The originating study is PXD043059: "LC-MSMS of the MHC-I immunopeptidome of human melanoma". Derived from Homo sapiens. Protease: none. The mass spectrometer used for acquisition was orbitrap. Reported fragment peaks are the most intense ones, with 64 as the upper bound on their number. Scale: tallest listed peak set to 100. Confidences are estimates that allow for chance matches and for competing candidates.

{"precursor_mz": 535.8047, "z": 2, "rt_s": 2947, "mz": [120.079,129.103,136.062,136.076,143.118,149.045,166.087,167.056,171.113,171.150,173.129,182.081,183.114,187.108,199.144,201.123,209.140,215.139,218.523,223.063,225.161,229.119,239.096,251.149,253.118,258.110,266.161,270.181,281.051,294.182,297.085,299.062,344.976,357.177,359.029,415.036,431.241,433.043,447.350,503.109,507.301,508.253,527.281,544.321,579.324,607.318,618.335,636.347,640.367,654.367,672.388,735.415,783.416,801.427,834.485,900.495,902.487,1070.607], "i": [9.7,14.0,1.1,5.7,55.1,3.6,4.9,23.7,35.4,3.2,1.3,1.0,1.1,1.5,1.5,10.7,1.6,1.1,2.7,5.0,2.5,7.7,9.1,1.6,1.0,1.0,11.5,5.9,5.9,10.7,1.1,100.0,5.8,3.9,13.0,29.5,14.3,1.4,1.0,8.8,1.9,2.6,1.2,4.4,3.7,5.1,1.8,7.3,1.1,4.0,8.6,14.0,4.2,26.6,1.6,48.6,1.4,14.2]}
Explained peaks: y1 at 166.087, y2 at 294.182, y3 at 431.241, y4 at 544.321, y5 at 672.388, y6 at 801.427, y7 at 900.495, b2 at 171.113, b3 at 270.181, b5 at 527.281, b6 at 640.367, y6-18 at 783.416, a2 at 143.118, precursor at 1070.607, int(VV-28) at 171.150, int(VV) at 199.144, int(VE-28) at 201.123, int(VE) at 229.119, int(IH) at 251.149, int(EQ) at 258.110, int(HK) at 266.161, int(VEQ) at 357.177, int(QIHK) at 507.301, int(EQIH) at 508.253, F immonium at 120.079
Proposed sequence: AVVEQIHKF 99%
Mods: none
Elemental formula: C50H79N13O13
Error: +2.6 ppm
Matched intensity: 51%
Cleavages seen: 7 of 8
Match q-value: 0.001
Protein's organism: Homo sapiens
Precursor neutral mass: 1069.595 Da
Order not shown by the fragments: A1-V2